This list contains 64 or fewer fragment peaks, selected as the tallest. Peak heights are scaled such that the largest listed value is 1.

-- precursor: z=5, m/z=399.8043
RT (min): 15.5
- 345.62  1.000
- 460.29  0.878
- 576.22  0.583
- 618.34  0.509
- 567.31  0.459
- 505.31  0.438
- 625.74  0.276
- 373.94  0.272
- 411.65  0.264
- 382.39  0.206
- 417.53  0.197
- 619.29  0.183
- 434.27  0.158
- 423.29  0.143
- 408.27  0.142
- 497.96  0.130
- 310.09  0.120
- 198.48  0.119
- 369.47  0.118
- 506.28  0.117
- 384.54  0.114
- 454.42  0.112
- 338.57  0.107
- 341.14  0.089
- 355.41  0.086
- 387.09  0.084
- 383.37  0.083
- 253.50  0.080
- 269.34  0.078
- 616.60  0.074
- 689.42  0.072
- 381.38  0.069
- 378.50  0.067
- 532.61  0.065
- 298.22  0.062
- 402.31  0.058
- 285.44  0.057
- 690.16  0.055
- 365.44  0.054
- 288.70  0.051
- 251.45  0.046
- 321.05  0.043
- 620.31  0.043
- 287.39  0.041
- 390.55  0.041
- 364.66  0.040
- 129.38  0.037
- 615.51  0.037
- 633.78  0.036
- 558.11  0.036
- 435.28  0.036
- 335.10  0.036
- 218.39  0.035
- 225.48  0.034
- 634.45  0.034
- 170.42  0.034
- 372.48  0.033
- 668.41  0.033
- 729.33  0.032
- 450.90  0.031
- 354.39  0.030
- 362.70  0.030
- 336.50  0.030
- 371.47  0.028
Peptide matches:
1. KIRHNIEDGSVQLADHY | 0.99
Modifications: none
Precursor mass error: -5.9 ppm
Bond coverage: 6 of 16
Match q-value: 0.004
From protein: Green fluorescent protein (GFP, P42212)
Measured neutral mass: 1993.985 Da
Residues the ladder does not order: K1-G9, D15-Y17
Assignments:
- 345.62  1.000 n/a
- 460.29  0.878 b12+++
- 576.22  0.583 b10++
- 618.34  0.509 y5+
- 567.31  0.459 n/a
- 505.31  0.438 y4+
- 625.74  0.276 b11++
- 373.94  0.272 y6++
- 411.65  0.264 n/a
- 382.39  0.206 n/a
- 417.53  0.197 b11+++
- 619.29  0.183 y5+ isotope
- 434.27  0.158 y3+
- 423.29  0.143 y7++
- 408.27  0.142 n/a
- 497.96  0.130 b13+++
- 310.09  0.120 n/a
- 198.48  0.119 n/a
- 369.47  0.118 n/a
- 506.28  0.117 y4+ isotope
- 384.54  0.114 b10+++
- 454.42  0.112 n/a
- 338.57  0.107 n/a
- 341.14  0.089 n/a
- 355.41  0.086 b9+++
- 387.09  0.084 n/a
- 383.37  0.083 n/a
- 253.50  0.080 n/a
- 269.34  0.078 n/a
- 616.60  0.074 n/a
- 689.42  0.072 b12++
- 381.38  0.069 b3-NH3+
- 378.50  0.067 n/a
- 532.61  0.065 n/a
- 298.22  0.062 n/a
- 402.31  0.058 n/a
- 285.44  0.057 n/a
- 690.16  0.055 n/a
- 365.44  0.054 n/a
- 288.70  0.051 n/a
- 251.45  0.046 n/a
- 321.05  0.043 n/a
- 620.31  0.043 n/a
- 287.39  0.041 n/a
- 390.55  0.041 n/a
- 364.66  0.040 n/a
- 129.38  0.037 n/a
- 615.51  0.037 n/a
- 633.78  0.036 n/a
- 558.11  0.036 n/a
- 435.28  0.036 y3+ isotope
- 335.10  0.036 n/a
- 218.39  0.035 n/a
- 225.48  0.034 n/a
- 634.45  0.034 n/a
- 170.42  0.034 n/a
- 372.48  0.033 n/a
- 668.41  0.033 n/a
- 729.33  0.032 n/a
- 450.90  0.031 n/a
- 354.39  0.030 n/a
- 362.70  0.030 n/a
- 336.50  0.030 n/a
- 371.47  0.028 n/a

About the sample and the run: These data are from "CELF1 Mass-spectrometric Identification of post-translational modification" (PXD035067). Origin (species): Homo sapiens. Sample conditions: strain: MCF-10A; material: cells, GFP-CELF1 immunoprecipitate gel band; genotype: overexpression of GFP-tagged wild-type CELF1; extract: chymotrypsin digest. The sample was digested using chymotrypsin. Acquired on Orbitrap Fusion Lumos with CID. Fragments were measured at unit resolution, so match them within 0.5 m/z.